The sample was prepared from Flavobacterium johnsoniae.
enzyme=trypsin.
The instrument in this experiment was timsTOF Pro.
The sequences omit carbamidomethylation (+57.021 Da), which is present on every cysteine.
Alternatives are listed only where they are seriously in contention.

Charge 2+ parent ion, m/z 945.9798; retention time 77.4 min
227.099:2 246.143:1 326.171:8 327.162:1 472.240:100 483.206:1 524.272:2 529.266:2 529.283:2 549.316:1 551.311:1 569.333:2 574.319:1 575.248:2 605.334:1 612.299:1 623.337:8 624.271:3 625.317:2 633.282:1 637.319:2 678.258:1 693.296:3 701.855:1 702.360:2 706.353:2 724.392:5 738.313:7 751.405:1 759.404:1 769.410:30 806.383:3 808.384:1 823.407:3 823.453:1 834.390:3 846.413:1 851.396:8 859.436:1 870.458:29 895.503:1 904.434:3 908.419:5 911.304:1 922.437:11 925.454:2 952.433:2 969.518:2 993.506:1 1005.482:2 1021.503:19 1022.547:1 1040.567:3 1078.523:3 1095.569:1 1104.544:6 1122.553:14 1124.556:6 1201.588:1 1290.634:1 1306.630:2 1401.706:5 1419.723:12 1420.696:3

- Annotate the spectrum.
  y2 +VQ	246.143
y4 +PE	472.240
y7 +PSI	769.410
y8 +T	870.458
y9 +V	969.518
y10 +A	1040.567
b5	624.271
b7 +GG	738.313
b8 +I	851.396
b9 +A	922.437
b10 +V	1021.503
b11 +T	1122.553
b13 +PS	1306.630
b14 +I	1419.723
y7-H2O	751.405
y10-H2O	1022.547
b9-H2O	904.434
b11-H2O	1104.544
b12-H2O	1201.588
b14-H2O	1401.706
a8	823.407
a10	993.506
internal-PEV	326.171
internal-PSIPE	524.272
internal-PSIPEV	623.337

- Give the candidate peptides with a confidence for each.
  YITDMGGIAVTPSIPEVQ (0.99)

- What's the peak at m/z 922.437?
  The peak at m/z 922.437 comes from b9, that is, the first 9 residues (YITDMGGIA), charge 1+.

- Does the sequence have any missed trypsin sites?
  It has none.

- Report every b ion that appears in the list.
  b5, b7, b8, b9, b10, b11, b13 and b14.

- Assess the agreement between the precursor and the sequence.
  Computed m/z 945.9795, giving +0.3 ppm error.